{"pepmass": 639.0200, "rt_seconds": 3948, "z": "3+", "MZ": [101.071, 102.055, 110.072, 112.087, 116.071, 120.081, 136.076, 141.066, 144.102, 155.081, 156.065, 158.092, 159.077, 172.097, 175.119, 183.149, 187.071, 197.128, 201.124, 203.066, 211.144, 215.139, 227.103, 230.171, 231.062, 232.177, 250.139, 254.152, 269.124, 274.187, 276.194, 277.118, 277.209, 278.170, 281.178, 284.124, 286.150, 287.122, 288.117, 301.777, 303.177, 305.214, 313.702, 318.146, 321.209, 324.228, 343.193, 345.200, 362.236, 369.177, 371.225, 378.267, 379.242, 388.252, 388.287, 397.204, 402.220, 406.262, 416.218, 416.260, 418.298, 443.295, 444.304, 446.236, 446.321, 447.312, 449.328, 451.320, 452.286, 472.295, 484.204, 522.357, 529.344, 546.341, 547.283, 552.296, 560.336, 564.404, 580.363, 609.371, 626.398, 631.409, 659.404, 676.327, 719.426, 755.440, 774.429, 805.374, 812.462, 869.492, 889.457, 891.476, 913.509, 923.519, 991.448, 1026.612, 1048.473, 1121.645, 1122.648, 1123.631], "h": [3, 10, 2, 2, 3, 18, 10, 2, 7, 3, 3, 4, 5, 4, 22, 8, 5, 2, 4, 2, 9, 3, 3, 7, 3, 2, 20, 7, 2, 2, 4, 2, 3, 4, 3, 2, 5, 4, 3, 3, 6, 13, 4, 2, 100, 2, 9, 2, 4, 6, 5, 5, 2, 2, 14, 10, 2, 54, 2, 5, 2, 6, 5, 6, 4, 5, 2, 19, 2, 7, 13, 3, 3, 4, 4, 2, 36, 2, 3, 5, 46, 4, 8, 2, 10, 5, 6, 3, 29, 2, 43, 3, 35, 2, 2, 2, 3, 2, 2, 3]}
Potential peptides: {"[TMTpro]-TPGVDDITGEPLIQR": "99%"}
PTMs: a TMTpro tag on the N-terminus
Formula: C77[13C]7H140N20[15N]2O28
Precursor mass error: -0.1 ppm
Matched intensity: 54%
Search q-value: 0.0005
Order taken from the database: P2-G3
Annotated peaks: b1+ (406.262), y5+ (626.398), b6+ (889.457), b3+ (560.336), y8+ (913.509), y7+ (812.462), y1+ (175.119), whole tag (305.214), int. PGVDD (484.204), E immonium (102.055), int. PL (211.144), int. PL-CO (183.149), b4+ (659.404), int. PGV (254.152), y2+ (303.177), b5+ (774.429), int. PGVD (369.177), int. TG (159.077), y5-NH3+ (609.371), int. GE (187.071), y3+ (416.260), a1+ (378.267), y6+ (755.440), y2-NH3+ (286.150), a4+ (631.409), y5++ (313.702), y1-NH3+ (158.092), int. TGE (288.117), y4+ (529.344), int. PG (155.081), int. EP (227.103), int. DD (231.062), int. IT (215.139), Q immonium (101.071), R-NH3 immonium (112.087), int. DD-CO (203.066), int. GEP (284.124), int. PLIQ (452.286), int. TG-H2O (141.066), int. PLI (324.228), int. IT-H2O (197.128)

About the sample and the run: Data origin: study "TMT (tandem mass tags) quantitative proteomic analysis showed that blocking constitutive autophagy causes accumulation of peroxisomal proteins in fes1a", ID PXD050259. The specimen is from Arabidopsis thaliana. Proteolysis: trypsin. Which instrument and fragmentation? Q Exactive HF and HCD.